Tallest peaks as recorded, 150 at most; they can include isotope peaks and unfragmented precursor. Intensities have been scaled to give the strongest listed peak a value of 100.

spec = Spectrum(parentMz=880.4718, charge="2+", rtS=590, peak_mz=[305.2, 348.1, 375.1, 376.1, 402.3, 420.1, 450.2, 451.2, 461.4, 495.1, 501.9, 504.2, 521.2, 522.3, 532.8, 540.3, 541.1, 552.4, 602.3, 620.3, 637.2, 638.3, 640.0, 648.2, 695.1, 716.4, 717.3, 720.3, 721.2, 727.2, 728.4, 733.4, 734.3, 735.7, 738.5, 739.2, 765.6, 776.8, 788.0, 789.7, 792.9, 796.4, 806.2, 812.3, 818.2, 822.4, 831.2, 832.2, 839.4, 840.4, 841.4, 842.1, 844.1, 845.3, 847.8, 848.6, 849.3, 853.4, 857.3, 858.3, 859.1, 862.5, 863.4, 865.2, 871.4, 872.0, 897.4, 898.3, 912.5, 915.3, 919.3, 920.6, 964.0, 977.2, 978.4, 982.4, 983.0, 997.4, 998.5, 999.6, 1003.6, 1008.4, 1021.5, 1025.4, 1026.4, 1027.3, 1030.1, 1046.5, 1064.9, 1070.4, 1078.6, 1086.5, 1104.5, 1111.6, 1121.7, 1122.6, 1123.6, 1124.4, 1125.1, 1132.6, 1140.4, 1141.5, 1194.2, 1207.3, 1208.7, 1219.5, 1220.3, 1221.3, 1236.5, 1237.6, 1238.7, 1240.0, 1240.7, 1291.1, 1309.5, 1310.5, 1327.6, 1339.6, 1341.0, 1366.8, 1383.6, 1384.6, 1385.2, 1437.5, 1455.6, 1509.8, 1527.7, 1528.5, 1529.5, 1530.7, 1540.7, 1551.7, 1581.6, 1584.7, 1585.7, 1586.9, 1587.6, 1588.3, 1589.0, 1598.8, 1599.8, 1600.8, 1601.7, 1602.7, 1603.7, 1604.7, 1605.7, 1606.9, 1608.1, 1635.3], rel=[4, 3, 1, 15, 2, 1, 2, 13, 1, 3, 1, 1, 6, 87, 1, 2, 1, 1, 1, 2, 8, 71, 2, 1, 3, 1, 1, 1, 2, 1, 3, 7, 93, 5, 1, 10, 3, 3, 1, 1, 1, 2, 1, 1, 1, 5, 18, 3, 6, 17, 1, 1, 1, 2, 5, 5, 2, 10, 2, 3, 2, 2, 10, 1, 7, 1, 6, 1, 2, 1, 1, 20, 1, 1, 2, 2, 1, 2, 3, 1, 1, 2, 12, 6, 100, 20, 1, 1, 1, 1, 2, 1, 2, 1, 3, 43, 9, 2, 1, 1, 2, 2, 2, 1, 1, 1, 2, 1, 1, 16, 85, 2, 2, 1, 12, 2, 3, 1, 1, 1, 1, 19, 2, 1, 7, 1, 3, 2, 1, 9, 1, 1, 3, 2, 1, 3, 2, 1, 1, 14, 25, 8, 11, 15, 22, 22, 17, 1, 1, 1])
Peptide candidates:
1. [+304.2054]-AFDTTGEPDAK[+304.2054]	0.99
PTMs: an iTRAQ 8-plex tag on the N-terminus and an iTRAQ 8-plex tag on K11 | Matched intensity: 64% | Taxon: Saccharomyces cerevisiae | Observed mass: 1758.929 Da
Peak identities: 348.1 = a1, 376.1 = b1, 451.2 = y1, 495.1 = a2, 522.3 = y2, 637.2 = y3, 638.3 = b3, 734.3 = y4, 739.2 = b4, 822.4 = b5-H2O, 840.4 = b5, 841.4 = b5 M+1, 863.4 = y5, 871.4 = parent-H2O^2+, 897.4 = b6, 898.3 = b6 M+1, 920.6 = y6, 998.5 = a7, 1021.5 = y7, 1026.4 = b7, 1027.3 = b7 M+1, 1104.5 = y8-H2O, 1122.6 = y8, 1237.6 = y9, 1238.7 = b9, 1309.5 = b10, 1310.5 = b10 M+1, 1384.6 = y10

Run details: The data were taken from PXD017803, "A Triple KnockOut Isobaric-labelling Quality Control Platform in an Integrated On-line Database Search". This sample is of Saccharomyces cerevisiae origin. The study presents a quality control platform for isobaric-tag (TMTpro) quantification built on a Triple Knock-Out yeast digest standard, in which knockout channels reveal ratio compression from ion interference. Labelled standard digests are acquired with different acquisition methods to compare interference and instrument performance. Proteins were cut into peptides with trypsin. The spectra were recorded with CID fragmentation. Low-resolution MS/MS; allow 0.5 m/z on fragment masses.